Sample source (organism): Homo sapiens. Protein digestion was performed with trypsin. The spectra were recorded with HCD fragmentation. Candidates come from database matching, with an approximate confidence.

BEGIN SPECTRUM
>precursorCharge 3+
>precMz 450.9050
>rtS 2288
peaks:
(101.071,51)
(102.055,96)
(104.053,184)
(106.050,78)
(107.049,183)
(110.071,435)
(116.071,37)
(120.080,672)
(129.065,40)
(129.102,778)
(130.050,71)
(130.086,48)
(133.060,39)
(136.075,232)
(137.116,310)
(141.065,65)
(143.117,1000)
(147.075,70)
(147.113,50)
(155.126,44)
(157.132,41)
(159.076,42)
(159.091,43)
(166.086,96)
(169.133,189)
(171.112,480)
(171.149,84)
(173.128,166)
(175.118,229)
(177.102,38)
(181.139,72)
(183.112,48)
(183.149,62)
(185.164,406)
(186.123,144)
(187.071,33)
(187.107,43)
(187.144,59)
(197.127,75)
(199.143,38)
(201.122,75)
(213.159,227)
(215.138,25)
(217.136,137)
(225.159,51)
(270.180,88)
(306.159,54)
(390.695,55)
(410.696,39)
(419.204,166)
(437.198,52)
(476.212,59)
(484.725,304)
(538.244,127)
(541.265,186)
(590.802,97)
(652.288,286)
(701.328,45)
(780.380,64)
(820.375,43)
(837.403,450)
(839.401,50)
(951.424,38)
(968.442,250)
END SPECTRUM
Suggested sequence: AVVLMGKNTMMR
How sure: 99%
Modifications: none
Elemental formula: C56H103N17O15S3
Monoisotopic mass: 1349.6982 Da
Share of listed intensity explained: 52%
Bond coverage: 10 of 11
Precursor neutral mass: 1349.693 Da
Residues whose order the peaks leave open: A1-V2
Explained peaks: 104.05 imm(M) | 143.12 a2 | 171.11 b2 | 171.15 VV-CO internal | 175.12 y1 | 185.16 VL-CO internal | 186.12 GK internal | 199.14 VV internal | 213.16 VL internal | 270.18 b3 | 306.16 y2 | 390.70 y6++ | 410.70 y7-NH3++ | 419.20 y7++ | 437.20 y3 | 476.21 y8-NH3++ | 484.73 y8++ | 538.24 y4 | 541.27 y9++ | 590.80 y10++ | 652.29 y5 | 780.38 y6 | 820.38 y7-NH3 | 837.40 y7 | 951.42 y8-NH3 | 968.44 y8